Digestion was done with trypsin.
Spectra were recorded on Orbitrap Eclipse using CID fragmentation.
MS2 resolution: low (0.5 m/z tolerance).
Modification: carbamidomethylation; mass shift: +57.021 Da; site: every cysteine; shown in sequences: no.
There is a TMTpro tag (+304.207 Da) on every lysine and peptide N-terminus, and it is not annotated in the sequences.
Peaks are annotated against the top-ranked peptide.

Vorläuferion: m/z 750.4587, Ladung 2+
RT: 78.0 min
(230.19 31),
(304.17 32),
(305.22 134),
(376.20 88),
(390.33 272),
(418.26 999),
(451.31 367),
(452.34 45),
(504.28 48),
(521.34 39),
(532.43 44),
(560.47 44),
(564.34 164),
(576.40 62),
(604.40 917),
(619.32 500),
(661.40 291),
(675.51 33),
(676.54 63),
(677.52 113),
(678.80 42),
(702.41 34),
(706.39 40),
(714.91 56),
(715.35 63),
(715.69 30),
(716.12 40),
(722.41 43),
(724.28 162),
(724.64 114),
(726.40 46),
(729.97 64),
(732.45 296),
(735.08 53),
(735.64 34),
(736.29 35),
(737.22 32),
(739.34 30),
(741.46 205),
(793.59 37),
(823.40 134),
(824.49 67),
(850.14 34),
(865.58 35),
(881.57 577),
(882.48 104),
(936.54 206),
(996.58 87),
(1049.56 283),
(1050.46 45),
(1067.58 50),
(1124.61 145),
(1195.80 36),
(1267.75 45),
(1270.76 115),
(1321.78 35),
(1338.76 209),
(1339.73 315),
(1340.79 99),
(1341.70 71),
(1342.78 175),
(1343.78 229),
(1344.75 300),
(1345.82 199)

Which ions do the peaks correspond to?
mz,ion
451.31,y1
564.34,y2
677.52,y3
881.57,y5
996.58,y6
1067.58,y7
1124.61,y8
376.20,b1
504.28,b3
619.32,b4
823.40,b6
936.54,b7
1049.56,b8
741.46,parent-H2O++
452.34,y1 isotope
882.48,y5 isotope
1050.46,b8 isotope

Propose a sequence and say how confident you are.
AGADGFLLK (prob. 0.99)

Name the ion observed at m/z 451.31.
Ion y1 is the peak at m/z 451.31: the last residue (K), charge 1+.

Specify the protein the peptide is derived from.
Putative two-component system response regulator (KY5_0413, A0A291Q123), residues 98 to 106.

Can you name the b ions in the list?
b1, b3, b4, b6, b7 and b8.

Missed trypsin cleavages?
No, none.